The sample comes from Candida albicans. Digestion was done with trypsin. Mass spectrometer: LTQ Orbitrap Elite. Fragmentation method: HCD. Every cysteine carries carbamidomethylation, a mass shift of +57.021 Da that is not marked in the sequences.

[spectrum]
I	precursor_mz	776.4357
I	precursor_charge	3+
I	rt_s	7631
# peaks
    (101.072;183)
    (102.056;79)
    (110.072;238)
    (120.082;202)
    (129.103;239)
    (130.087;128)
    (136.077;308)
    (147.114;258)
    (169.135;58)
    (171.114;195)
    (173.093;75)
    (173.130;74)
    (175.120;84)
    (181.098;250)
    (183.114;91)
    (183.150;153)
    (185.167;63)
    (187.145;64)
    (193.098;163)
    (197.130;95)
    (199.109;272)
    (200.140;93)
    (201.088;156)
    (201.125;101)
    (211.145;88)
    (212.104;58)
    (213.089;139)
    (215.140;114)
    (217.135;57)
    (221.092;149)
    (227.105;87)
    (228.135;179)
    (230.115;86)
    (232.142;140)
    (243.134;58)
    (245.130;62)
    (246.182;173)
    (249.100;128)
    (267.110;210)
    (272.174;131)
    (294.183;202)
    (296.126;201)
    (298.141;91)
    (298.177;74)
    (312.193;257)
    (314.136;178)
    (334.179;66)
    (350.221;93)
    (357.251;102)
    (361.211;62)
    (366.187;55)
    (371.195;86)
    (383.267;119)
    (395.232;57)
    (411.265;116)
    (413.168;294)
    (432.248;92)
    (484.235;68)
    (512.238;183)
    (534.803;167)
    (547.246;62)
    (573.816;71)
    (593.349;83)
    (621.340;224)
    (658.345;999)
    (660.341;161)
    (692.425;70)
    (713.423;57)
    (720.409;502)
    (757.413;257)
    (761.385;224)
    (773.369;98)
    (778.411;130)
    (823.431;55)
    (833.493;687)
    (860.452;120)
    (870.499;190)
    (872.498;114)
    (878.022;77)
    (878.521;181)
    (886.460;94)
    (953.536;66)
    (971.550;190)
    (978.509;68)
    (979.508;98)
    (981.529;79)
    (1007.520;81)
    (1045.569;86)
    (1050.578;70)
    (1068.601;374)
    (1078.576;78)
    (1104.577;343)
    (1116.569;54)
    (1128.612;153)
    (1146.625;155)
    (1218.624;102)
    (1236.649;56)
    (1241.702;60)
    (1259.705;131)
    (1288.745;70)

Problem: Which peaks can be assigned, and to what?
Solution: 147.114 [y1] | 246.182 [y2] | 361.211 [y3] | 432.248 [y4] | 658.345 [y6] | 757.413 [y7] | 870.499 [y8] | 971.550 [y9] | 1068.601 [y10] | 534.803 [y10²⁺] | 243.134 [b2] | 371.195 [b3] | 621.340 [b5] | 720.409 [b6] | 833.493 [b7] | 1045.569 [b9] | 1146.625 [b10] | 573.816 [b10²⁺] | 1259.705 [b11] | 129.103 [y1-H2O] | 130.087 [y1-NH3] | 953.536 [y9-H2O] | 1128.612 [b10-H2O] | 1241.702 [b11-H2O] | 215.140 [a2] | 294.183 [internal-TLP-H2O] | 296.126 [internal-PDT-H2O] | 298.141 [internal-PEA] | 312.193 [internal-TLP] | 314.136 [internal-PDT] | 350.221 [internal-LHV] | 411.265 [internal-PTLV] | 413.168 [internal-PEAD] | 512.238 [internal-PEADV] | 101.072 [Q immonium] | 102.056 [E immonium] | 110.072 [H immonium]

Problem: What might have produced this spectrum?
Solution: LEQLHVIPDTLPTLVPEADVK (very strong, 99%)

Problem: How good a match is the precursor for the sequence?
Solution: Theoretical m/z 776.4334; mass error +2.9 ppm.

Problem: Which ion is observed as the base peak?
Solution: m/z: 658.345 | Ion: y6 | Description: the last 6 residues (PEADVK), charge 1+

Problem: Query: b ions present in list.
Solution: b2, b3, b5, b6, b7, b9, b10 and b11.